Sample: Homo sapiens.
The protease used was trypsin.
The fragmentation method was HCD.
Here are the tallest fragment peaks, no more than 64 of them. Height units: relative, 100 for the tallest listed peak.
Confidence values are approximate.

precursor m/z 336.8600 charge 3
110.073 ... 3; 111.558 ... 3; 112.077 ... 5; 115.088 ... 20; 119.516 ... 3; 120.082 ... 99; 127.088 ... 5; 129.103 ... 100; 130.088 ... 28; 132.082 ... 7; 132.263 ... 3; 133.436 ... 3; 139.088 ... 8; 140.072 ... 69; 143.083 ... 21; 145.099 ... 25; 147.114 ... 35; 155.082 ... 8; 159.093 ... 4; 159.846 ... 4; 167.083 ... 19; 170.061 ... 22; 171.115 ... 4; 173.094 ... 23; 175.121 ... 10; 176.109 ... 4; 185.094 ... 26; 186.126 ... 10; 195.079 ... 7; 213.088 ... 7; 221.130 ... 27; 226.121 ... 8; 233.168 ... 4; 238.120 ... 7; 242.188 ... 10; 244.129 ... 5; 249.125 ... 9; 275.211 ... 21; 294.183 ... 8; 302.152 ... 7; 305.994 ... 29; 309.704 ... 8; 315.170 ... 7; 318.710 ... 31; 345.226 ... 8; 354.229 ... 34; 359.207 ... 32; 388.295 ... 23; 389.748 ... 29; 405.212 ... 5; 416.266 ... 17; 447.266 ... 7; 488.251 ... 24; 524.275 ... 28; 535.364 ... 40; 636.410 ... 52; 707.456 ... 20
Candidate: ETAATFLKK
Assignment confidence: 90%
Mods: none; Error: -6.9 ppm; From protein: Nuclear protein localization protein 4 homolog (NPLOC4, Q8TAT6); Species: Homo sapiens; Neutral mass: 1007.558 Da; Order not shown by the fragments: E1-T2
Fragment matches:
110.073 ... 3 <?>; 111.558 ... 3 <?>; 112.077 ... 5 <?>; 115.088 ... 20 <internal AA-CO>; 119.516 ... 3 <?>; 120.082 ... 99 <immonium F>; 127.088 ... 5 <?>; 129.103 ... 100 <y1-H2O>; 130.088 ... 28 <y1-NH3>; 132.082 ... 7 <?>; 132.263 ... 3 <?>; 133.436 ... 3 <?>; 139.088 ... 8 <?>; 140.072 ... 69 <?>; 143.083 ... 21 <internal AA>; 145.099 ... 25 <internal TA-CO>; 147.114 ... 35 <y1>; 155.082 ... 8 <internal TA-H2O>; 159.093 ... 4 <?>; 159.846 ... 4 <?>; 167.083 ... 19 <?>; 170.061 ... 22 <?>; 171.115 ... 4 <?>; 173.094 ... 23 <internal TA>; 175.121 ... 10 <?>; 176.109 ... 4 <?>; 185.094 ... 26 <?>; 186.126 ... 10 <?>; 195.079 ... 7 <?>; 213.088 ... 7 <b2-H2O>; 221.130 ... 27 <internal TF-CO>; 226.121 ... 8 <internal TAA-H2O>; 233.168 ... 4 <?>; 238.120 ... 7 <?>; 242.188 ... 10 <internal LK>; 244.129 ... 5 <internal TAA>; 249.125 ... 9 <internal TF>; 275.211 ... 21 <y2>; 294.183 ... 8 <?>; 302.152 ... 7 <?>; 305.994 ... 29 <?>; 309.704 ... 8 <y5-H2O(2+)>; 315.170 ... 7 <?>; 318.710 ... 31 <y5(2+)>; 345.226 ... 8 <y6-H2O(2+)>; 354.229 ... 34 <y6(2+)>; 359.207 ... 32 <?>; 388.295 ... 23 <y3>; 389.748 ... 29 <y7(2+)>; 405.212 ... 5 <?>; 416.266 ... 17 <?>; 447.266 ... 7 <?>; 488.251 ... 24 <?>; 524.275 ... 28 <?>; 535.364 ... 40 <y4>; 636.410 ... 52 <y5>; 707.456 ... 20 <y6>